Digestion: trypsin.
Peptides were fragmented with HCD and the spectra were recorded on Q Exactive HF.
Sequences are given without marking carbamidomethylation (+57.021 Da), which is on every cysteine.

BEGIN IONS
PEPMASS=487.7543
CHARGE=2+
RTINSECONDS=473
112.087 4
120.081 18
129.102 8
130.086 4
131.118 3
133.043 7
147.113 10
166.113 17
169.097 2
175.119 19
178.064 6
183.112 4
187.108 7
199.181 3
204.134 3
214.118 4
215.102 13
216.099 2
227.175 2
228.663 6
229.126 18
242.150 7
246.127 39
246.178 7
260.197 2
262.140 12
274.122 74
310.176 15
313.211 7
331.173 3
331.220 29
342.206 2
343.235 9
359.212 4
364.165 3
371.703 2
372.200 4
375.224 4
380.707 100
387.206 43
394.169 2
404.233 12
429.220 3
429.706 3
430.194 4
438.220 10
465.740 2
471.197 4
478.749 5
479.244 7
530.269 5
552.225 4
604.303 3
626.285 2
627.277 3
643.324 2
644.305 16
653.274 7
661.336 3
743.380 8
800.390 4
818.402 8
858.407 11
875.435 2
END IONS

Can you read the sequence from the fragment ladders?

The neutral mass of the precursor (m/z 487.7543, 2+) is 973.494 Da.

y ladder from the C-terminus, baseline water + proton = 19.018:
y1 175.119: +156.101 = R
y2 331.220: +156.101 = R
y ion 661.336: +330.116 = residues left unassigned
y ion 875.435: +214.099 = maybe D + V; order not shown
Final y -> MH+: 99.07 = V

Start at 1.007 (a proton) and follow the b series from the N-terminus:
b2 215.102: +214.095 = maybe D + V; order not shown
b ion 800.390: +585.288 = residues left unassigned
From the last b ion to the whole peptide (MH+, less water): 156.10 = R

Across the two ladders, b 215.102 to the complement of y 875.435: 115.03 = D
Across the two ladders, b 215.102 to the complement of y 661.336: 99.07 = V

These singly charged ions give only part of the sequence: VDV[330.116 Da]RR.

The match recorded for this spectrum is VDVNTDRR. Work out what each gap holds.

The gap of 330.116 is NTD, calculated 330.118.
The whole peptide comes to 973.494 Da, against 973.494 measured.

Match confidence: high
Identified fragments: 175.119 y1, 331.220 y2, 661.336 y5, 331.173 y5++, 380.707 y6++, 875.435 y7, 438.220 y7++, 215.102 b2, 800.390 b7, 313.211 y2-H2O, 429.220 y3-NH3, 530.269 y4-NH3, 643.324 y5-H2O, 644.305 y5-NH3, 743.380 y6-NH3, 371.703 y6-H2O++, 858.407 y7-NH3, 429.706 y7-NH3++, 187.108 a2, 478.749 prec-H2O++, 479.244 prec-NH3++, 430.194 int. DVNT, 112.087 immonium R-NH3